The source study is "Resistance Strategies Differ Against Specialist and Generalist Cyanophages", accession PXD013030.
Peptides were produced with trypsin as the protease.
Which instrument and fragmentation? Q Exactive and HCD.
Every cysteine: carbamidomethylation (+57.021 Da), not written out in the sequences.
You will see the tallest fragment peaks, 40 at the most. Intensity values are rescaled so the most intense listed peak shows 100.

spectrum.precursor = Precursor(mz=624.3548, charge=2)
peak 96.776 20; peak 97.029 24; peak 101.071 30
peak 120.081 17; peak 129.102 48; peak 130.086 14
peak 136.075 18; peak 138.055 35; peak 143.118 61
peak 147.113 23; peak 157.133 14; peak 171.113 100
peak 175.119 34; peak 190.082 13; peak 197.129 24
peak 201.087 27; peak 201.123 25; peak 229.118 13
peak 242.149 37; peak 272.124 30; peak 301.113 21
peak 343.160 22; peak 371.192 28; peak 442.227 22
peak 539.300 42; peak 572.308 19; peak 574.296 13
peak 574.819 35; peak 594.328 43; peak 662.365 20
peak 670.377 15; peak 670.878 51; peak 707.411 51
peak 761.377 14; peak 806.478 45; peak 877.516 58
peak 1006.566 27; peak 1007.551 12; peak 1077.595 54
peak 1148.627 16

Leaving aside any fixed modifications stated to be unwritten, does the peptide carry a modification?
No modification to report.

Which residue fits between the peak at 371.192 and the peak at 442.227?
The separation is 71.035, consistent with alanine (A) at residue mass 71.037.

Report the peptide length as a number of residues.
12 residues long.

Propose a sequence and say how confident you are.
1) VAAEAVLSMTKK	confident, 99%

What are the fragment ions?
y1-H2O: 129.102
y1-NH3: 130.086
a2: 143.118
y1: 147.113
b2: 171.113
int(AE): 201.087
int(LS): 201.123
b3: 242.149
int(AAE): 272.124
int(AAEA): 343.160
b4: 371.192
b5: 442.227
y10++: 539.300
y11++: 574.819
y5: 594.328
y6: 707.411
y7: 806.478
y8: 877.516
y9: 1006.566
y10: 1077.595
y11: 1148.627

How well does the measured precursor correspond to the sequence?
theoretical_mz=624.3550; error=-0.4 ppm.